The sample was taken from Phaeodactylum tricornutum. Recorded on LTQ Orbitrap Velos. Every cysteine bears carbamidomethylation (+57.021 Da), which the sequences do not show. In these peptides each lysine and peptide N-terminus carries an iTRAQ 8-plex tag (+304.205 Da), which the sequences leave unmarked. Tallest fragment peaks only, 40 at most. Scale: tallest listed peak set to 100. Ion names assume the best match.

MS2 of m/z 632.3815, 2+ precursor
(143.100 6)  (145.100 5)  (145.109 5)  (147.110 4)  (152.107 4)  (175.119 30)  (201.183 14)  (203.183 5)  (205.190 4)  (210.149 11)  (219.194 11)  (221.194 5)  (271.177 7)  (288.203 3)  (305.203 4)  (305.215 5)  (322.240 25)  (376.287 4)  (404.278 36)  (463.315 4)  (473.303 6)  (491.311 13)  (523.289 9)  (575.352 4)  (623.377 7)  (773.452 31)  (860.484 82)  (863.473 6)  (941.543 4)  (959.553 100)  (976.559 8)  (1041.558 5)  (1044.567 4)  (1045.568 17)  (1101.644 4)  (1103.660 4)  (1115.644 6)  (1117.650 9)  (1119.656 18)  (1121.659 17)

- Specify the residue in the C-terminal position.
  Arginine (R).

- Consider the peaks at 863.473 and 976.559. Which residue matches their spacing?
  Subtraction gives 113.086, which matches the residue mass of leucine or isoleucine (L/I) (113.084).

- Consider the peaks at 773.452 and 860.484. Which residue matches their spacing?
  The interval measures 87.032 and matches serine (S), residue mass 87.032.

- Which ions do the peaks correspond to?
  175.119 = y1+ +R | 288.203 = y2+ +L | 575.352 = y5+ +SSL | 773.452 = y7+ +PT | 860.484 = y8+ +S | 404.278 = b1+ +V | 491.311 = b2+ +S | 863.473 = b6+ | 976.559 = b7+ +L | 271.177 = y2-NH3+ | 473.303 = b2-H2O+ | 376.287 = a1+ | 463.315 = a2+ | 623.377 = precursor-H2O++ | 305.215 = intact tag

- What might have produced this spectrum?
  VSPTSSLLR (99%)

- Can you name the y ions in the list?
  y1, y2, y5, y7 and y8.

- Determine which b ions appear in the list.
  b1, b2, b6 and b7.